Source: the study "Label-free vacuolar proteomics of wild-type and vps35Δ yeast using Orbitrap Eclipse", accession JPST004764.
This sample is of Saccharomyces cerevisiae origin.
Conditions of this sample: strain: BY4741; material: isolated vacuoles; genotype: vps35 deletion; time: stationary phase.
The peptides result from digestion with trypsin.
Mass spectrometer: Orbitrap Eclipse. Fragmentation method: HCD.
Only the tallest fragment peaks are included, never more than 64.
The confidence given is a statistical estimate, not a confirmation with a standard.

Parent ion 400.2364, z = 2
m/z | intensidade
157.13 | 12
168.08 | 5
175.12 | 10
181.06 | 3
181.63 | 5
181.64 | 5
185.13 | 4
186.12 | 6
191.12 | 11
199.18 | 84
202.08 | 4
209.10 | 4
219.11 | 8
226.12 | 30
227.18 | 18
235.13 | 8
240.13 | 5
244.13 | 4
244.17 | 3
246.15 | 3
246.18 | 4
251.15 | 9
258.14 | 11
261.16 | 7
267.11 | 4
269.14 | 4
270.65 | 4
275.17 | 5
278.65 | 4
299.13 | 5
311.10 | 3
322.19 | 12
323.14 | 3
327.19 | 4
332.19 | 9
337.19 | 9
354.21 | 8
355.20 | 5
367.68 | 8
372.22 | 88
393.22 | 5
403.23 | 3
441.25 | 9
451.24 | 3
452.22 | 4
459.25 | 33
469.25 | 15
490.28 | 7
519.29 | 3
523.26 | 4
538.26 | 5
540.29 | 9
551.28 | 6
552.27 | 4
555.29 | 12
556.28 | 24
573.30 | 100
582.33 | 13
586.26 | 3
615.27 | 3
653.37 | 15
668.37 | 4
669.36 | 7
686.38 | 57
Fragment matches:
- 275.17: y2 +QK
- 372.22: y3 +P
- 459.25: y4 +S
- 573.30: y5 +N
- 686.38: y6 +L
- 227.18: b2 +LL
- 258.14: y2-NH3
- 354.21: y3-H2O
- 355.20: y3-NH3
- 441.25: y4-H2O
- 555.29: y5-H2O
- 668.37: y6-H2O
- 669.36: y6-NH3
- 199.18: a2
- 202.08: internal NS
- 226.12: internal PQ
- 299.13: internal NSP
Best match: LLNSPQK
Estimated confidence: 99%
Next best: nothing close
Modified residues: none
Molecular formula: C35H62N10O11
Mass error: -2.1 ppm
Matched intensity: 61%
Backbone bonds with an ion: 5 of 6
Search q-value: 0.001
From protein: N-terminal acetyltransferase B complex subunit MDM20 (MDM20, Q12387)
Likely also present: FALHANK/2 at m/z 400.72, with b2 219.11, y2 261.16, y3 332.19, y4 469.25, y5 582.33, y6 653.37